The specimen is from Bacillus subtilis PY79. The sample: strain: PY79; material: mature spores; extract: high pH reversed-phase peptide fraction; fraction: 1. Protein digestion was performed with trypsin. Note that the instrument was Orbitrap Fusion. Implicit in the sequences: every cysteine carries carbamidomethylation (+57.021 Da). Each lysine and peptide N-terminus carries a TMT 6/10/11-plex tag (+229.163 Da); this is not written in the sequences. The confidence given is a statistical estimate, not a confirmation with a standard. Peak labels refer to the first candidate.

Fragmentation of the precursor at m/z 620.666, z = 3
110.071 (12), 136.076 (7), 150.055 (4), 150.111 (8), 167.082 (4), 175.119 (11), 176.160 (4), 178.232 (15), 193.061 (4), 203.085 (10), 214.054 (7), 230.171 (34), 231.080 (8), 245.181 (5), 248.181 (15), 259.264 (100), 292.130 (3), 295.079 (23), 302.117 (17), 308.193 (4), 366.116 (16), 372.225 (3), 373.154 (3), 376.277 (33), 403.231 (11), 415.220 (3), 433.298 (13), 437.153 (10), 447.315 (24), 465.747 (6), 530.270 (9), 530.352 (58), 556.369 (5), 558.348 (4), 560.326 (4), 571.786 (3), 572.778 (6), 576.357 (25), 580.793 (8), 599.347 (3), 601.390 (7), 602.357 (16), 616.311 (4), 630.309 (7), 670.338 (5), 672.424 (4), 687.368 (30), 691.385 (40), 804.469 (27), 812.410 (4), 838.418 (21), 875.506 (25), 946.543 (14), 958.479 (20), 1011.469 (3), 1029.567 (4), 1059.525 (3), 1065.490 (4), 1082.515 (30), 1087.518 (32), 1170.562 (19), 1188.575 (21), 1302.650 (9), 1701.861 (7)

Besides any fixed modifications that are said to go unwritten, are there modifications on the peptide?
No.

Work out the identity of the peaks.
530.352	y3
230.171	intact tag
376.277	y1
1087.518	b8
687.368	b4
1188.575	b9
958.479	b7
1170.562	b9-H2O
433.298	y2
630.309	b10^2+
601.390	y4
670.338	b4-NH3
812.410	b6-NH3
672.424	y5
1059.525	a8
415.220	b6^2+

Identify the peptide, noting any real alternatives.
GREDAAEETAAPGK
Estimated confidence: very strong

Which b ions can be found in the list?
b4, b6, b7, b8, b9 and b10.

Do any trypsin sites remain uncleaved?
Yes, 1: after R2.